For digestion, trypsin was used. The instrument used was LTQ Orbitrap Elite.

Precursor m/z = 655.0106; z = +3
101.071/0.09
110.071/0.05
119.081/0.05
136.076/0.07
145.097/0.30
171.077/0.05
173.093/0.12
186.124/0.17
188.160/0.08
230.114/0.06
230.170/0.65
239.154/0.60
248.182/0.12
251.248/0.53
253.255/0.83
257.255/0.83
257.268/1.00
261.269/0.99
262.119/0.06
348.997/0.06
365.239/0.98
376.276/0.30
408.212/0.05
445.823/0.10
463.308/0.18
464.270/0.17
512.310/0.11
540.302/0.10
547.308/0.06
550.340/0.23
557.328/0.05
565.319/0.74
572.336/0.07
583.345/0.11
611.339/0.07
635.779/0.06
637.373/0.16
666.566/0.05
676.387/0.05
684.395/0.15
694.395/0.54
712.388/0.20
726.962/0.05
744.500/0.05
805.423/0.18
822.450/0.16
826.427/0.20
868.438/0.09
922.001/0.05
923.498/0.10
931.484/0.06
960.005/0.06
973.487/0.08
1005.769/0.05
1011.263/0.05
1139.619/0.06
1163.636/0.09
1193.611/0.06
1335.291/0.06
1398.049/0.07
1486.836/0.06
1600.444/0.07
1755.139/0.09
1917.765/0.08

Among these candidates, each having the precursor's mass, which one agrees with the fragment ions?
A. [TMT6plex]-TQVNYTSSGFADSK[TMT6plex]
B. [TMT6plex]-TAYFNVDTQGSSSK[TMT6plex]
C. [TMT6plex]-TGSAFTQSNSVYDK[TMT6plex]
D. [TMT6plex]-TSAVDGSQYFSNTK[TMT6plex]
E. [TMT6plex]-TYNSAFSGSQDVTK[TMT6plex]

Candidate B: [TMT6plex]-TAYFNVDTQGSSSK[TMT6plex]. A count of matched b and y ions gives 2 for A, 10 for B, 1 for C, 1 for D and 1 for E.

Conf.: high
Peak identities: imm(Q) 101.071; imm(Y) 136.076; tag ion 230.170; y1 376.276; y2 463.308; b3-H2O 547.308; y3 550.340; b3 565.319; y4 637.373; y5-H2O 676.387; a4 684.395; y5 694.395; b4 712.388; y6-NH3 805.423; y6 822.450; b5 826.427; y7 923.498